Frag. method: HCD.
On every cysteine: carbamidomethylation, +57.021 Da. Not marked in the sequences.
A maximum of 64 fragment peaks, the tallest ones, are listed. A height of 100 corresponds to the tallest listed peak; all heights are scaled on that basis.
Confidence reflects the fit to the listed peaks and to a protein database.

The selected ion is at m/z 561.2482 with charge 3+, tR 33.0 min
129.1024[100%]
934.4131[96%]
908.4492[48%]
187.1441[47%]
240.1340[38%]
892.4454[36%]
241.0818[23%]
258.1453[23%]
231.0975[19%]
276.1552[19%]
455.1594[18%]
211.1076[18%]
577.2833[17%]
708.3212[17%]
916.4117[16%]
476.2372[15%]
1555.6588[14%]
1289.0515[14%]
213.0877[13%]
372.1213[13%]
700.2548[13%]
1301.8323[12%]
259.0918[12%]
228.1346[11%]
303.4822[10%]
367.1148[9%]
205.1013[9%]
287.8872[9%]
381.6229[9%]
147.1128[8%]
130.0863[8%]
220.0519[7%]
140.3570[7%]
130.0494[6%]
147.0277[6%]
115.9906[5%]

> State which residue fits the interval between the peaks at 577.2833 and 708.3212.
gap=131.0379; residue=methionine (M); residue mass=131.0405

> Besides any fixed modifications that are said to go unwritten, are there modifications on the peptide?
None.

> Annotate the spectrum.
  147.1128 y1
  276.1552 y2
  476.2372 y4
  577.2833 y5
  708.3212 y6
  934.4131 y8
  259.0918 b2
  129.1024 y1-18
  130.0863 y1-17
  258.1453 y2-18
  916.4117 y8-18
  241.0818 b2-18
  372.1213 b3-18
  231.0975 a2

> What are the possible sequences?
EEMTEKPEMTAEEK 99%

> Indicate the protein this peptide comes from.
Cilia- and flagella-associated protein 36 (CFAP36, Q96G28), residues 309 to 322.

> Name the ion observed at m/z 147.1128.
For m/z 147.1128, the assignment is y1: the last residue (K), charge 1+.

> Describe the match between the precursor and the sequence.
Calculated m/z: 561.2480; error: +0.3 ppm.